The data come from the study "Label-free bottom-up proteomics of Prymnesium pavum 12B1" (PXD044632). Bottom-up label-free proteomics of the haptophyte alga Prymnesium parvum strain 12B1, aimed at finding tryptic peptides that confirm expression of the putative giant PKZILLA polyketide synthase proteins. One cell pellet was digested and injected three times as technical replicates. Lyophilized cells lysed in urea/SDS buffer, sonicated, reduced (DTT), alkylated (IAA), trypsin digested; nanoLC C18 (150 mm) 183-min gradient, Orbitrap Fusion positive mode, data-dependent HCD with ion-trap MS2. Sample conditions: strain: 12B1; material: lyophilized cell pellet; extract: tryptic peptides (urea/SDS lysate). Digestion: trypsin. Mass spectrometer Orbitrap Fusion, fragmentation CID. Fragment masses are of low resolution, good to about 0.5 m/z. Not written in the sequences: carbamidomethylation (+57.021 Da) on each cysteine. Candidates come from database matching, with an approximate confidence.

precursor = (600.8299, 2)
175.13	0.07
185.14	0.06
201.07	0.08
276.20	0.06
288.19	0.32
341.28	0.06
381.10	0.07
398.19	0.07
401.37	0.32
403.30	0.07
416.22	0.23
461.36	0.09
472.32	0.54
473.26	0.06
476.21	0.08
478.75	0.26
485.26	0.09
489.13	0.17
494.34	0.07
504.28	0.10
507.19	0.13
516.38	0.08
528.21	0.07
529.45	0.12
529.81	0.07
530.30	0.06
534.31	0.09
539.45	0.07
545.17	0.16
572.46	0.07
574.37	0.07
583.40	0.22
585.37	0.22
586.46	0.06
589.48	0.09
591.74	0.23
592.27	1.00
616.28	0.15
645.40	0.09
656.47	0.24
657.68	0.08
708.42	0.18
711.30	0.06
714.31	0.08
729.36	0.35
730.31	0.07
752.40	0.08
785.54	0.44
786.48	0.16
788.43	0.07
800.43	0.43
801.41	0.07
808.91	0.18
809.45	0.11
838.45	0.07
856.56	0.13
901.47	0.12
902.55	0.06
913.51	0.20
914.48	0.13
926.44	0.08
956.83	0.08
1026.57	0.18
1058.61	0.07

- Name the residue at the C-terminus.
  R = arginine.

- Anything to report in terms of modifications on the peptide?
  No modifications to list.

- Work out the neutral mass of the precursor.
  It comes to 1199.645 Da, via (m/z − 1.00728) × 2.

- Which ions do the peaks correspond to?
  175.13 is y1 +R, 288.19 is y2 +L, 401.37 is y3 +L, 472.32 is y4 +A, 585.37 is y5 +L, 656.47 is y6 +A, 785.54 is y7 +E, 856.56 is y8 +A, 1058.61 is y10 +DS, 529.81 is y10^2, 416.22 is b5, 545.17 is b6 +E, 616.28 is b7 +A, 729.36 is b8 +L, 800.43 is b9 +A, 913.51 is b10 +L, 1026.57 is b11 +L, 838.45 is y8-H2O, 398.19 is b5-H2O, 528.21 is b6-NH3, 711.30 is b8-H2O, 592.27 is parent-H2O^2, 473.26 is y4 M+1, 586.46 is y5 M+1, 730.31 is b8 M+1, 786.48 is y7 M+1, 801.41 is b9 M+1, 914.48 is b10 M+1

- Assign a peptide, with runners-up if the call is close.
  #1 AADSAEALALLR, probability 99%